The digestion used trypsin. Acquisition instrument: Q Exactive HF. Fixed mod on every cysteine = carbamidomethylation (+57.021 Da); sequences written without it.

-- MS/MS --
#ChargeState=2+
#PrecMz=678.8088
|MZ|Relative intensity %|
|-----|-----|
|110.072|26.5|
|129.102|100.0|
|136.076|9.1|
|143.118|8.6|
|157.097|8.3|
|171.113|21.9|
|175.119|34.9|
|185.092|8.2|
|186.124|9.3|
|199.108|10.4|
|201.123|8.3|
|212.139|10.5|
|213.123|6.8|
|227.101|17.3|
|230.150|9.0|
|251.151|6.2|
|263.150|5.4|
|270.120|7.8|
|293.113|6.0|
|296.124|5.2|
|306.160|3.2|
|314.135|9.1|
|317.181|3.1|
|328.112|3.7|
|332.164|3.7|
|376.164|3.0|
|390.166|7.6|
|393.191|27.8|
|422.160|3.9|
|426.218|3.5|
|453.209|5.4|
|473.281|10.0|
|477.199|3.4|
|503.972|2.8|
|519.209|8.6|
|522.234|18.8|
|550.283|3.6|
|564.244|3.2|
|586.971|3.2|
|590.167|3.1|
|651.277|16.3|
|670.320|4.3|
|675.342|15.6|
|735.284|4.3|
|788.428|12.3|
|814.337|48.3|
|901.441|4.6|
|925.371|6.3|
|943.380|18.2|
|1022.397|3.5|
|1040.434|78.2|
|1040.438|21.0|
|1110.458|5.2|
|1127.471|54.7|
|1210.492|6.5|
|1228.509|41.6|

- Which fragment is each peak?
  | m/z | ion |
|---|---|
| 175.12 | y1 +R |
| 306.16 | y2 +M |
| 393.19 | y3 +S |
| 522.23 | y4 +E |
| 651.28 | y5 +E |
| 814.34 | y6 +Y |
| 943.38 | y7 +E |
| 1040.43 | y8 +P |
| 1127.47 | y9 +S |
| 564.24 | y9²⁺ |
| 1228.51 | y10 +T |
| 230.15 | b2 +KT |
| 317.18 | b3 +S |
| 376.16 | y3-NH3 |
| 925.37 | y7-H2O |
| 1210.49 | y10-H2O |
| 212.14 | b2-H2O |
| 213.12 | b2-NH3 |
| 157.10 | int(SP-CO) |
| 185.09 | int(SP) |
| 199.11 | int(PE-CO) |
| 227.10 | int(PE) |
| 293.11 | int(EY) |
| 296.12 | int(SPE-H2O) |
| 314.14 | int(SPE) |
| 390.17 | int(PEY) |
| 477.20 | int(SPEY) |
| 519.21 | int(PEYE) |
| 735.28 | int(PEYEES) |
| 136.08 | imm(Y) |

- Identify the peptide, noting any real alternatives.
  KTSPEYEESMR (99%)